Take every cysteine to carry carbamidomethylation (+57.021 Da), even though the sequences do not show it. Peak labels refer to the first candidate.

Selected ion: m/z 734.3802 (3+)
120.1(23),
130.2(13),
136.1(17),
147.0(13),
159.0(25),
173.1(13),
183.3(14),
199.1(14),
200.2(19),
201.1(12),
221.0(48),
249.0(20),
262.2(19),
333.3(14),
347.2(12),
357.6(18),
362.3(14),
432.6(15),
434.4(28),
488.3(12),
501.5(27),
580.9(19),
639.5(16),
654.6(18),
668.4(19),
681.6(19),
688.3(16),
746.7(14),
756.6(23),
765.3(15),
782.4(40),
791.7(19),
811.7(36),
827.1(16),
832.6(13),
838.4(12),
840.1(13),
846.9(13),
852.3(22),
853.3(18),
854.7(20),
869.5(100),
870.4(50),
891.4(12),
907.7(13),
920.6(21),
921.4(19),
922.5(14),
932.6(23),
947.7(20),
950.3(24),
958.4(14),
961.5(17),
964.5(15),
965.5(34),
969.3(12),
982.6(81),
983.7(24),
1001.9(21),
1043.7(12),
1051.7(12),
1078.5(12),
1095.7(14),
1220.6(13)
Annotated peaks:
ion	m/z
F immonium	120.1
y2	262.2
y3	333.3
b3	362.3
y4	434.4
b5-H2O	488.3
y6	668.4
y7	782.4
y8	869.5
y8 13C	870.4
b9 or y17²⁺	920.6
y9-NH3	965.5
y9	982.6
y9 13C	983.7
y10	1095.7
Match: TFLGSSLVDWLISNSFTASR
Est. probability: 99%
Precursor mass error: +1.1 ppm; Share of listed intensity explained: 37%; Bonds covered: 9 of 19; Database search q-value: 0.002; Taxon: Homo sapiens; Stretches of unproven order: T1-L3, G4-W10, S15-F16, S19-R20

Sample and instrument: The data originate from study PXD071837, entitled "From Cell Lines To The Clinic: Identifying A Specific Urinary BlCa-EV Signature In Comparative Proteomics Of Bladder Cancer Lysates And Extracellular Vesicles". This one is from Homo sapiens. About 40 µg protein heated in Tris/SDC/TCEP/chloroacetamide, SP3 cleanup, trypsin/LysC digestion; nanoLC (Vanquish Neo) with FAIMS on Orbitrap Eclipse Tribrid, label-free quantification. For digestion, trypsin was used. Spectra from Orbitrap Eclipse, fragmentation method HCD. Low-resolution MS/MS; allow 0.5 m/z on fragment masses.